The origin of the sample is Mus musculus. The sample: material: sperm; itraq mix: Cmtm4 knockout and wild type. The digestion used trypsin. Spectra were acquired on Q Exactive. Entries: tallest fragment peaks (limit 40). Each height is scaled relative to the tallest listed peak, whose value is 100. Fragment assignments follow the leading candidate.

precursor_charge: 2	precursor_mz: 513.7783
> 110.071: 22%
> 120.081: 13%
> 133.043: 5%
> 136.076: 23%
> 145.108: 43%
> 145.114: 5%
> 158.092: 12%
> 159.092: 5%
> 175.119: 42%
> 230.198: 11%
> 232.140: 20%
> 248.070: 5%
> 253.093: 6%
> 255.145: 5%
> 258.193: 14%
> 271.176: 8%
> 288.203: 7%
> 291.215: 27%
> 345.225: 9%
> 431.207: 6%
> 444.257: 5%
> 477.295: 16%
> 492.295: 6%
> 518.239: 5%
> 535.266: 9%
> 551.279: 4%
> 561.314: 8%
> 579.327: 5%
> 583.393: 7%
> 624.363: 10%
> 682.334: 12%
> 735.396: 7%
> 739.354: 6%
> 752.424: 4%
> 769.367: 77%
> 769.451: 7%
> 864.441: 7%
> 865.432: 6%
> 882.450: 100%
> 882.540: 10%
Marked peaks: 120.08 F immonium; 133.04 C(cam) immonium; 145.11 intact tag; 158.09 y1-NH3; 175.12 y1; 230.20 a1; 248.07 internal SC(+57.02); 258.19 b1; 271.18 y2-NH3; 288.20 y2; 345.23 b2; 431.21 y3-NH3; 492.30 b3; 518.24 y4-NH3; 535.27 y4; 561.31 b4-H2O; 579.33 b4; 682.33 y5; 739.35 b5; 769.37 y6
Proposed peptide: (+144.10)-LSFSC(+57.02)LR
Confidence: 99%
Modifications: an iTRAQ 4-plex tag on the N-terminus and carbamidomethylation on C5 | Molecular formula: C42[13C]3H75N12[15N]O12S | Precursor error: -2.9 ppm | Intensity explained: 51% | Bond coverage: 6 of 6 | Organism: Mus musculus